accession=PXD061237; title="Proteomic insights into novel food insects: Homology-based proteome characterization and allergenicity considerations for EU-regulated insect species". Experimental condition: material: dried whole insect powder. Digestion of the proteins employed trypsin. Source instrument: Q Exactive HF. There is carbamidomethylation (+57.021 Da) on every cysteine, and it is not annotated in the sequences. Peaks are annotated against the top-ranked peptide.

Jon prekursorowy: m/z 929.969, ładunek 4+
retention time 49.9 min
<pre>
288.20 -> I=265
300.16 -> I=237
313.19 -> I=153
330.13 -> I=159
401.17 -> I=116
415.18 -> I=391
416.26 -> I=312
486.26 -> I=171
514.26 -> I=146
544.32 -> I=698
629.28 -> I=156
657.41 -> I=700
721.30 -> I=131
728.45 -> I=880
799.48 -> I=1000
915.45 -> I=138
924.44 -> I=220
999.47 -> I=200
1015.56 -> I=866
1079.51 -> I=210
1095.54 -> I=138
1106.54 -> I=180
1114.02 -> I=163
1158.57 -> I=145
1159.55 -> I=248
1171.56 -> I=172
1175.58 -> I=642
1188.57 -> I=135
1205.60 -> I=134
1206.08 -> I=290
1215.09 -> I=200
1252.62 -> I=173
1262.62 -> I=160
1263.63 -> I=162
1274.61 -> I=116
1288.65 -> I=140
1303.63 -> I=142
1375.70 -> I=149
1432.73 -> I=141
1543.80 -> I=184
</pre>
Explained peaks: 799.48 (y7) | 728.45 (y6) | 1015.56 (y9) | 657.41 (y5) | 544.32 (y4) | 1175.58 (y10) | 415.18 (b4) | 416.26 (y3) | 1206.08 (b24-18^2) | 288.20 (y2) | 300.16 (b3) | 1079.51 (b21^2) | 1215.09 (b24^2) | 999.47 (b9) | 1171.56 (b23^2) | 486.26 (a5) | 1262.62 (b25-18^2) | 330.13 (internal DDV) | 629.28 (b6) | 313.19 (internal QIA) | 1375.70 (y12) | 514.26 (b5) | 1158.57 (y10-17) | 1288.65 (y11) | 1095.54 (b10-17) | 401.17 (internal ADDV)
Putative IDs:
1. LADDVDLEQIAAETHGHVGADLASLCSEAALQQIR (high)
Modifications: only the fixed ones
Formula: C156H254N46O57S
Explained intensity: 79%
Cleavages seen: 16 of 34